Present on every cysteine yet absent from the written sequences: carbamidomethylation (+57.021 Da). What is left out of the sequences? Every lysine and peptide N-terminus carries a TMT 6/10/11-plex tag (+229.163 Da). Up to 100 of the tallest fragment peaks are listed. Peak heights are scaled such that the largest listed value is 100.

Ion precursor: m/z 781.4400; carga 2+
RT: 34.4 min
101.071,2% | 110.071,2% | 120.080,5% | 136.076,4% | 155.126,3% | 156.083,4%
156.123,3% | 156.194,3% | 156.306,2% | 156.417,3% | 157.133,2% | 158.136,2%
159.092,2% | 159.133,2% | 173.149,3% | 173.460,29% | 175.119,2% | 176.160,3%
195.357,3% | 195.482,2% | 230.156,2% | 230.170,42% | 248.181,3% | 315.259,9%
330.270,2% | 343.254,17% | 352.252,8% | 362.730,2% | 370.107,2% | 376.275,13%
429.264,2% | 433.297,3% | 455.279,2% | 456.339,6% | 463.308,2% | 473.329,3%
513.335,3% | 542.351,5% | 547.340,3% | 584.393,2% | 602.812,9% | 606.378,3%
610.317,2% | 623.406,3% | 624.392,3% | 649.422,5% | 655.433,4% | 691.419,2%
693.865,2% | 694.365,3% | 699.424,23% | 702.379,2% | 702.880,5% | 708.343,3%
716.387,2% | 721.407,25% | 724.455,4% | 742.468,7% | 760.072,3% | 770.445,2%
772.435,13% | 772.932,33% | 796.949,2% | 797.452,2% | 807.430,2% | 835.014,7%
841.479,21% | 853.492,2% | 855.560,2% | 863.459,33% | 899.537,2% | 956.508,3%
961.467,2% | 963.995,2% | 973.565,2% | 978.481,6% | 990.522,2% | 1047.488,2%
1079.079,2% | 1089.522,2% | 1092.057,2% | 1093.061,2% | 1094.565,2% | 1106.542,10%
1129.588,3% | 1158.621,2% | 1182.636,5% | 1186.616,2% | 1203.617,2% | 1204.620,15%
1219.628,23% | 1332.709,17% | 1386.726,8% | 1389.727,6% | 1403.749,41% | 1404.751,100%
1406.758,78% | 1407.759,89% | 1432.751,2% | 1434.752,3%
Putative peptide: LLQDFFNGK with a sodium ion in place of a proton (+21.982 Da) (unlocalised)
Match confidence: 90%
Alternatives: none in contention
Fragment matches: 376.275 y1+, 433.297 y2+, 547.340 y3+, 841.479 y5+, 978.481 y6+, 1106.542 y7+, 1219.628 y8+, 610.317 y8++, 343.254 b1+, 456.339 b2+, 584.393 b3+, 721.407 b4+, 1129.588 b7+, 1186.616 b8+, 961.467 y6-NH3+, 1089.522 y7-NH3+, 315.259 a1+, 772.435 precursor-H2O++, 772.932 precursor-NH3++, 101.071 imm. Q, 120.080 imm. F, 230.170 tag ion

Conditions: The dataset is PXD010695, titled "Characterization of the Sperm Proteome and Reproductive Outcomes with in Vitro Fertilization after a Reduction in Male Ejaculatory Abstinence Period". Species of origin: Homo sapiens. Experimental condition: material: sperm from semen; clinical group: normal. The peptides come from proteins digested with trypsin. The instrument in this experiment was Orbitrap Fusion; ions were fragmented by HCD.